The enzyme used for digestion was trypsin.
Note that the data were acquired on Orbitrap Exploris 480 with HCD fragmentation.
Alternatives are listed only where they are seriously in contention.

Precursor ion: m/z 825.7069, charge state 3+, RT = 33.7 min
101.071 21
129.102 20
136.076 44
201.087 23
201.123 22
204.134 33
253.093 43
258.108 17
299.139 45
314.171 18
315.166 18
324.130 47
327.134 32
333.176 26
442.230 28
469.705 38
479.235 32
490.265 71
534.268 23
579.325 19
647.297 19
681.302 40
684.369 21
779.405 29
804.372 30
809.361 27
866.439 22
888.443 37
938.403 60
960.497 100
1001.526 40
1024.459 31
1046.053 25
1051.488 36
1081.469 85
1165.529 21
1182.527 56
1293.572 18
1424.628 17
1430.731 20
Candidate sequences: {"DHAPLM[+15.9949]QEINQTGGYNDEIEGK": "confident"}
Chemical formula: C103H159N29O40S | Monoisotopic mass: 2474.1020 Da | Explained intensity: 56% | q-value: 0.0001 | Order not fixed by the main ion series: D1-H2, P4-L5, G14-Y15, N16-I19, G21-K22
Assignments: immonium Q at 101.071; y1-H2O at 129.102; immonium Y at 136.076; y2 at 204.134; b2 at 253.093; internal QE at 258.108; y3-H2O at 315.166; b3 at 324.130; y3 at 333.176; b8 2+ at 469.705; b5 at 534.268; b11 2+ at 647.297; b6 at 681.302; y7 at 804.372; b7 at 809.361; b8 at 938.403; y9 at 1024.459; b9 at 1051.488; y10 at 1081.469; b10 at 1165.529; y11 at 1182.527; y13 at 1424.628